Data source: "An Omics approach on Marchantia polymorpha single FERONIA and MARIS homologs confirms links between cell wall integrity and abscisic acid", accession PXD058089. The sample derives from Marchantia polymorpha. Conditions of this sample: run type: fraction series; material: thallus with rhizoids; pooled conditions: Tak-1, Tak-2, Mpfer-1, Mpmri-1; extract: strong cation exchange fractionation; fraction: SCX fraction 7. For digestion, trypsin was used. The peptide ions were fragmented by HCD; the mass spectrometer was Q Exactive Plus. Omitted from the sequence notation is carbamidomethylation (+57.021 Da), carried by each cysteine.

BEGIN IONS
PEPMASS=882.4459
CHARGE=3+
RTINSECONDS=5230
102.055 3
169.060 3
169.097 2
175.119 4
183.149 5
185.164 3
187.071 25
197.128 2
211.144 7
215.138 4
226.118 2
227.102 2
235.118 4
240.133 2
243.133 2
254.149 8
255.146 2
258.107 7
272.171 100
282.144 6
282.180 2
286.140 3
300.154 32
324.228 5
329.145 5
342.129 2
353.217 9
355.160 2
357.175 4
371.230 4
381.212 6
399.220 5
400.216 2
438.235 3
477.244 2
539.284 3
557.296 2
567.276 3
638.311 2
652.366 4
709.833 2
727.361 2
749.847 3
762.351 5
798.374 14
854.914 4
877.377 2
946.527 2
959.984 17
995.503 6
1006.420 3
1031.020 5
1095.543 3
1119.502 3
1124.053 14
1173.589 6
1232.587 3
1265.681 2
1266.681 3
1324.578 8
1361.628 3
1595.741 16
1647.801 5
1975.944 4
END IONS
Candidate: EGIVGEAAPILPHEILEDNNFDPR - 0.99
Elemental formula: C117H181N31O39 | Precursor mass error: +1.0 ppm | Intensity explained: 87% | Bond coverage: 18 of 23 | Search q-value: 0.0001 | Precursor neutral mass: 2644.316 Da
Ion assignments: 175.119 [y1]; 272.171 [y2]; 762.351 [y6]; 877.377 [y7]; 1006.420 [y8]; 1119.502 [y9]; 1232.587 [y10]; 1361.628 [y11]; 749.847 [y12^2+]; 1595.741 [y13]; 798.374 [y13^2+]; 854.914 [y14^2+]; 959.984 [y16^2+]; 995.503 [y17^2+]; 1031.020 [y18^2+]; 1095.543 [y19^2+]; 1124.053 [y20^2+]; 1173.589 [y21^2+]; 187.071 [b2]; 300.154 [b3]; 399.220 [b4]; 727.361 [b8]; 255.146 [y2-NH3]; 169.060 [b2-H2O]; 282.144 [b3-H2O]; 381.212 [b4-H2O]; 438.235 [b5-H2O]; 567.276 [b6-H2O]; 638.311 [b7-H2O]; 1266.681 [b13-H2O]; 102.055 [a1]; 371.230 [a4]; 169.097 [int(AP)]; 183.149 [int(PI-CO)]; 211.144 [int(PI)]; 215.138 [int(EI-CO)]; 235.118 [int(PH)]; 240.133 [int(AAP)]; 243.133 [int(EI)]; 258.107 [int(GEA)]; 282.180 [int(API)]; 286.140 [int(VGE)]; 324.228 [int(PIL)]; 329.145 [int(GEAA)]; 353.217 [int(AAPI)]; 357.175 [int(VGEA)]; 477.244 [int(LPHE)]